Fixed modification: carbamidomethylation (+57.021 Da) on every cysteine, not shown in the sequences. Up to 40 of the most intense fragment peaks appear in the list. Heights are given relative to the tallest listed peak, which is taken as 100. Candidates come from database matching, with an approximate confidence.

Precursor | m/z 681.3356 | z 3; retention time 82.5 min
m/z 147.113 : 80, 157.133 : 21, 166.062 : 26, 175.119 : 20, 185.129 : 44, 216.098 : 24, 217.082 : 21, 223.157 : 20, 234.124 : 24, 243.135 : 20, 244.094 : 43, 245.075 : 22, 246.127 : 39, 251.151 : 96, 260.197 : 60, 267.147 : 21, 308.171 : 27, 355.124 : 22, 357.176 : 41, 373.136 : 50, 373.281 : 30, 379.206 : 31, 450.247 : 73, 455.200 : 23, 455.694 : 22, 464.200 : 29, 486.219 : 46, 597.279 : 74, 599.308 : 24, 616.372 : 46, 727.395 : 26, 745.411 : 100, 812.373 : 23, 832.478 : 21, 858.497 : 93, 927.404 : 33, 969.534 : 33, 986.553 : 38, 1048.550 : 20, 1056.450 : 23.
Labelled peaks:
m/z 147.11: y1 +K
m/z 260.20: y2 +I
m/z 373.28: y3 +I
m/z 616.37: y5 +NE
m/z 745.41: y6 +E
m/z 858.50: y7 +L
m/z 986.55: y8 +Q
m/z 251.15: b2 +LH
m/z 308.17: b3 +G
m/z 379.21: b4 +A
m/z 450.25: b5 +A
m/z 597.28: b6 +M(ox)
m/z 812.37: b8 +TN
m/z 927.40: b9 +D
m/z 464.20: b9^2
m/z 1056.45: b10 +E
m/z 727.40: y6-H2O
m/z 969.53: y8-NH3
m/z 455.20: b9-H2O^2
m/z 455.69: b9-NH3^2
m/z 223.16: a2
m/z 216.10: internal TN
m/z 217.08: internal DE-CO
m/z 243.14: internal LE
m/z 244.09: internal EN
m/z 245.08: internal DE
m/z 355.12: internal DEQ-H2O
m/z 357.18: internal LEN
m/z 373.14: internal DEQ
m/z 486.22: internal DEQL
Hits:
1. LHGAAM(ox)TNDEQLENEIIK - 0.99
Modified residues: oxidation on M6
Elemental formula: C85H140N24O32S
Monoisotopic mass: 2040.9786 Da
Matched intensity: 83%
Bond coverage: 14 of 17
Species: Caenorhabditis elegans

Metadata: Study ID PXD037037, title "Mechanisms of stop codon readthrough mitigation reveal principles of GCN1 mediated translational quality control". The study covers Caenorhabditis elegans and Homo sapiens. The peptides come from proteins digested with trypsin. MS2 spectra: HCD, acquired on Q Exactive HF.